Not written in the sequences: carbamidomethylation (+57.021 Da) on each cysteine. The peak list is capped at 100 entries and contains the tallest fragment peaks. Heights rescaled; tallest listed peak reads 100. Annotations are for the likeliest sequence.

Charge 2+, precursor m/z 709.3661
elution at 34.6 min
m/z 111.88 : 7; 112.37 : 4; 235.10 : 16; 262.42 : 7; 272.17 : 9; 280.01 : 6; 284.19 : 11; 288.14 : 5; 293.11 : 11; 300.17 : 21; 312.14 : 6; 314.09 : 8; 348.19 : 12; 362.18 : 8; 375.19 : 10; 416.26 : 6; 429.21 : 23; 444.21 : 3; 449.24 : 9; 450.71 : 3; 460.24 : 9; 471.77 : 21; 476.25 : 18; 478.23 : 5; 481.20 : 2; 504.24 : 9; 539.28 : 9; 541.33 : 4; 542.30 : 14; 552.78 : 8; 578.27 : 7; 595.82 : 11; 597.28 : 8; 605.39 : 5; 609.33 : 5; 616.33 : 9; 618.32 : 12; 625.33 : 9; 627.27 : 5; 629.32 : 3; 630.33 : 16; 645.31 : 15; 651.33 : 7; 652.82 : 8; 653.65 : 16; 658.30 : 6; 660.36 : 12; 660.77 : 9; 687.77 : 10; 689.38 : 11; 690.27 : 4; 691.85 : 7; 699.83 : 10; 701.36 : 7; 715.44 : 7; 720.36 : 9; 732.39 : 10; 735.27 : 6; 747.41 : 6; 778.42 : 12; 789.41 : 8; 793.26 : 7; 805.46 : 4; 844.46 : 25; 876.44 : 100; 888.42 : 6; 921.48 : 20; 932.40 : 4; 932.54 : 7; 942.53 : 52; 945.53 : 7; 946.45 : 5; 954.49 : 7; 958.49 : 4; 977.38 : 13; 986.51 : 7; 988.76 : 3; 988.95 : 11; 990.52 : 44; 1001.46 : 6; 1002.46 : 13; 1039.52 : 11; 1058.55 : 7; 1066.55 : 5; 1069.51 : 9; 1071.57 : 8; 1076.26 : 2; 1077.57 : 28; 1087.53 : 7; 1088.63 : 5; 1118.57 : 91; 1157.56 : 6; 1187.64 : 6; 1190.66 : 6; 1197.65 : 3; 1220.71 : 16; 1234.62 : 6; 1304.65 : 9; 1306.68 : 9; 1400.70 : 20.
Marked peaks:
ion	m/z
y4	460.24
y6 +SL	660.36
y7 +E	789.41
y8 +S	876.44
y10 +EL	1118.57
y11 +W	1304.65
y11++	652.82
b2 +LW	300.17
b3 +E	429.21
b4 +L	542.30
b5 +S	629.32
b8 +ESL	958.49
b9-H2O	1039.52
a2	272.17
Likeliest peptide: LWELSESLVGER
Confidence: near certain
Molecular formula: C63H100N16O21
Intensity explained: 28%
Bonds covered: 7 of 11
From protein: Short-chain dehydrogenase (PDIGIT_LOCUS4454, A0A9W4U8R8)
Organism: Periconia digitata

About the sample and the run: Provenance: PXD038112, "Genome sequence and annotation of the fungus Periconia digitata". The sample derives from Periconia digitata. The sample: strain: Y3 (CNCM I-4278); material: mycelium. The protein sample was treated with trypsin for digestion. Tandem mass spectra were obtained on timsTOF Pro.